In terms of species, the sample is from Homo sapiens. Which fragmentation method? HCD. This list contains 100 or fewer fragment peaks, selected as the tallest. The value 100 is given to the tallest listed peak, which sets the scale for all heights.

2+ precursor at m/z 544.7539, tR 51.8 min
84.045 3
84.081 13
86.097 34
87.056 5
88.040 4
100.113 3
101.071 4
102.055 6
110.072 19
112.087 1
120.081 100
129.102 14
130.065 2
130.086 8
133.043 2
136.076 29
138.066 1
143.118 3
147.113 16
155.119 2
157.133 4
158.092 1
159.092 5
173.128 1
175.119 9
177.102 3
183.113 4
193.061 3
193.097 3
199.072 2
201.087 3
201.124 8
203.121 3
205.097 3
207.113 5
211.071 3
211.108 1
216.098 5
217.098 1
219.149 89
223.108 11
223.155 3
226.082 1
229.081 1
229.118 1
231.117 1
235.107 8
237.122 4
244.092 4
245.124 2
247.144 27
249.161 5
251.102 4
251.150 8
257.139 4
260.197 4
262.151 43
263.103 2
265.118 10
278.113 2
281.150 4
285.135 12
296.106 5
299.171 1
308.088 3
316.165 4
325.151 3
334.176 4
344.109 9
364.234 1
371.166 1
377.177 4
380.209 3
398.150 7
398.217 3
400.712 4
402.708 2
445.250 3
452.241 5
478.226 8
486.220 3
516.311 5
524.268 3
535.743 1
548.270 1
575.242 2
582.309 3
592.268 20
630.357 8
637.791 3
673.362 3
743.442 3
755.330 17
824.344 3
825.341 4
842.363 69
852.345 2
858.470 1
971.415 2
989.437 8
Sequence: VFSYNTDSR
Estimated confidence: 99%
Modified residues: none
Chemical formula: C47H69N13O17
Monoisotopic mass: 1087.4934 Da
Mass error: -0.2 ppm
Share of listed intensity explained: 60%
Precursor neutral mass: 1087.493 Da
Order not shown by the fragments: none
Fragment matches: imm(N) (87.06) | imm(D) (88.04) | imm(R-NH3) (112.09) | imm(F) (120.08) | imm(Y) (136.08) | y1-NH3 (158.09) | y1 (175.12) | int(FS-CO) (207.11) | int(NT) (216.10) | int(FS-H2O) (217.10) | a2 (219.15) | int(SY-CO) (223.11) | int(FS) (235.11) | y2-NH3 (245.12) | b2 (247.14) | int(SY) (251.10) | y2 (262.15) | int(YN) (278.11) | b3-H2O (316.17) | b3 (334.18) | y3 (377.18) | y4 (478.23) | prec-H2O²⁺ (535.74) | y5-NH3 (575.24) | y5 (592.27) | y6 (755.33) | y7-NH3 (825.34) | y7 (842.36) | y8-H2O (971.42) | y8 (989.44)